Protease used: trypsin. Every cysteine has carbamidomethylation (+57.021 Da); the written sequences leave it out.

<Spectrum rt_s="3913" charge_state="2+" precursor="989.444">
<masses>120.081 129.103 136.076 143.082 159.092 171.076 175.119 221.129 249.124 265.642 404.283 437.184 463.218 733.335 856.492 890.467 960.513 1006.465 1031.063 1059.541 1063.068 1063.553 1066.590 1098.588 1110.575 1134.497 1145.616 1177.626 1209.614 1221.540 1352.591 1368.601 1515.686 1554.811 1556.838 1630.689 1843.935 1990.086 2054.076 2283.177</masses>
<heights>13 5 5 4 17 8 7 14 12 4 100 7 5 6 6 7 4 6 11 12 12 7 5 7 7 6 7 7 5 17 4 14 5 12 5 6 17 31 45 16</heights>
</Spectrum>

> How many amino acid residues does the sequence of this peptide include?
Its length is 15 residues.

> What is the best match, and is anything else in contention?
TFVDFFSQCLHEEYR 99%

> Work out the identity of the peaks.
imm(F) 120.081; imm(Y) 136.076; y(1) 175.119; a(2) 221.129; b(2) 249.124; b(4) 463.218; y(5) 733.335; y(8) 1134.497; y(9) 1221.540; y(10) 1368.601; y(11) 1515.686; y(12) 1630.689

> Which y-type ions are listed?
y1, y5, y8, y9, y10, y11 and y12.

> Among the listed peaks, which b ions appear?
b2 and b4.

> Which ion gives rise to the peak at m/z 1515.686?
The annotation at m/z 1515.686 is y(11), which stands for the last 11 residues (FFSQCLHEEYR), charge 1+.